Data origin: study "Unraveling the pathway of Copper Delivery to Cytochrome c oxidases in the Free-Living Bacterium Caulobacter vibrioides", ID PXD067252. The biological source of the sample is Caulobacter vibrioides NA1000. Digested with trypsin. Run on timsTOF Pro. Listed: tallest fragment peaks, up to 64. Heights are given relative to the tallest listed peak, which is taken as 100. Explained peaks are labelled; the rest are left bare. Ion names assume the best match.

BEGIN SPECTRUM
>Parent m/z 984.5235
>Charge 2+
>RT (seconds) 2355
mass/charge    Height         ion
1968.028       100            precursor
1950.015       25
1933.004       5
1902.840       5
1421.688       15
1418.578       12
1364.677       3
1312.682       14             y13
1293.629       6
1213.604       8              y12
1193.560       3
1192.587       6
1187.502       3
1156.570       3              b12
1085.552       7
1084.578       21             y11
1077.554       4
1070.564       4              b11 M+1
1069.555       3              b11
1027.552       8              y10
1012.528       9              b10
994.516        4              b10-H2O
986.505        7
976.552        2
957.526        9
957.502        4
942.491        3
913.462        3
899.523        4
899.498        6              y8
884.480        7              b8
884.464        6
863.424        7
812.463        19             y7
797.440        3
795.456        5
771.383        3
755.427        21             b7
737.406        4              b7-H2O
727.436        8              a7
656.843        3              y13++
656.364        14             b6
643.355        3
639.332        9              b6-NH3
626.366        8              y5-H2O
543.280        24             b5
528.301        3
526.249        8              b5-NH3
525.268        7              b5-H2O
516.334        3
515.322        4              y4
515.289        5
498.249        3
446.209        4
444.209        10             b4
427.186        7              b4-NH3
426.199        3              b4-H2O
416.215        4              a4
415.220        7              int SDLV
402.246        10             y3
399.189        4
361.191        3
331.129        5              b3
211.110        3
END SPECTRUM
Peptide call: QSDLVIVEGAGSPAEINLR
Chance of being right: 99%
Molecular formula: C84H142N24O30 | Matched intensity: 66% | Backbone bonds with an ion: 12 of 18 | Organism: Caulobacter vibrioides | Observed mass: 1967.032 Da